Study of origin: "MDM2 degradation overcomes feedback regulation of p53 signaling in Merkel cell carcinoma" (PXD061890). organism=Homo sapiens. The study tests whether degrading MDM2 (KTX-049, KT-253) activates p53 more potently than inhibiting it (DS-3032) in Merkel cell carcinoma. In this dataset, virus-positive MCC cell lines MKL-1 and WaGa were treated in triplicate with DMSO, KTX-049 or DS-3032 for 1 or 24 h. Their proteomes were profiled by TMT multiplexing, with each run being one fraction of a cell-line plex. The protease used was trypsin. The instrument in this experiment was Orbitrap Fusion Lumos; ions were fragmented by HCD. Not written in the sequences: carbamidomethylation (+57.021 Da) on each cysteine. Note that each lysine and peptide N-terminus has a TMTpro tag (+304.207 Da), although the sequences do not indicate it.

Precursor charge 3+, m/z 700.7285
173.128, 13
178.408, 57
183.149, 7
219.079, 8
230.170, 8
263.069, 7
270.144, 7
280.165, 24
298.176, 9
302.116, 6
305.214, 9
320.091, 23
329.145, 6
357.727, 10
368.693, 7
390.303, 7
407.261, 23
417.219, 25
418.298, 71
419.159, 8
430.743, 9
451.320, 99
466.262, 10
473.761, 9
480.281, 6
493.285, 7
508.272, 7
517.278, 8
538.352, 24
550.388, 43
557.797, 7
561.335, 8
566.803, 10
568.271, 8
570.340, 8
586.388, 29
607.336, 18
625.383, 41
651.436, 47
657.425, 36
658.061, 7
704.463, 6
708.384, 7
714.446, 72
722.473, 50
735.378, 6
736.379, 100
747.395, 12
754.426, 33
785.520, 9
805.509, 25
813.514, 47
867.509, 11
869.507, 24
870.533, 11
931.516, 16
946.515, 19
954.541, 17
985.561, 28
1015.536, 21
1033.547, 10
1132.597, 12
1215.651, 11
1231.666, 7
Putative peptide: SSQEPLSLSLESSK, very strong
PTMs: only the fixed ones; Theoretical neutral mass: 2099.1607 Da; Error: +1.4 ppm; Share of listed intensity explained: 34%; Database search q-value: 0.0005; Protein match: Homeobox protein cut-like 2 (CUX2, O14529); Position in protein: 997-1010; Organism: Homo sapiens; Precursor neutral mass: 2099.164 Da; Order not fixed by the main ion series: S1-Q3, P5-L6
Assigned peaks: 736.38 (b4), 451.32 (y1), 625.38 (y3), 754.43 (y4), 280.17 (int(PLS-H2O)), 538.35 (y2), 1015.54 (b7-H2O), 946.52 (b6), 607.34 (b3), 954.54 (y6), 1215.65 (b9-H2O), 867.51 (y5), 1033.55 (b7), 305.21 (cleaved tag), 298.18 (int(PLS)), 708.38 (a4)